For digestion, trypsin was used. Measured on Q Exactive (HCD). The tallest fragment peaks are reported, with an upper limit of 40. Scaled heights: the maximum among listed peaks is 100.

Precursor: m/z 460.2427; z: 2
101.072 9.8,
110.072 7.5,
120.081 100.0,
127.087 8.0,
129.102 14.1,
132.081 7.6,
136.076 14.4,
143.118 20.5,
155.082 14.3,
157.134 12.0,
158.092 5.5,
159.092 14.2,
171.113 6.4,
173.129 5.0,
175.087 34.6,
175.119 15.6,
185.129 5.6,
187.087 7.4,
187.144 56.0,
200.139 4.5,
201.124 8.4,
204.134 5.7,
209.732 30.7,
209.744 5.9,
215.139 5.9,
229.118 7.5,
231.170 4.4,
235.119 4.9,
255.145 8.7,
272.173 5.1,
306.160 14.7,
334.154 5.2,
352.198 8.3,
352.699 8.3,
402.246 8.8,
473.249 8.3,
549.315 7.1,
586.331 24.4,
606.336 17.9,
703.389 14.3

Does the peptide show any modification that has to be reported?
No modifications to list.

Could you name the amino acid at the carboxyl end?
Residue: arginine (R).

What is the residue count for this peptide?
Residues: 7.

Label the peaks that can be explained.
- y1+, 175.119
- y2+, 272.173
- y4+, 473.249
- y5+, 586.331
- b2+, 334.154
- y1-NH3+, 158.092
- y2-NH3+, 255.145
- a2+, 306.160
- imm F, 120.081
- imm W, 159.092

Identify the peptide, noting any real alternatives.
1. FWLNSPR	95%

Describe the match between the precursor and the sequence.
A theoretical m/z of 460.2429 puts the error at -0.4 ppm.

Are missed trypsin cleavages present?
None were missed.

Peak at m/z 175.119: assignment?
Assignment for m/z 175.119: y1+, i.e. the last residue (R), charge 1+.

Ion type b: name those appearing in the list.
b2.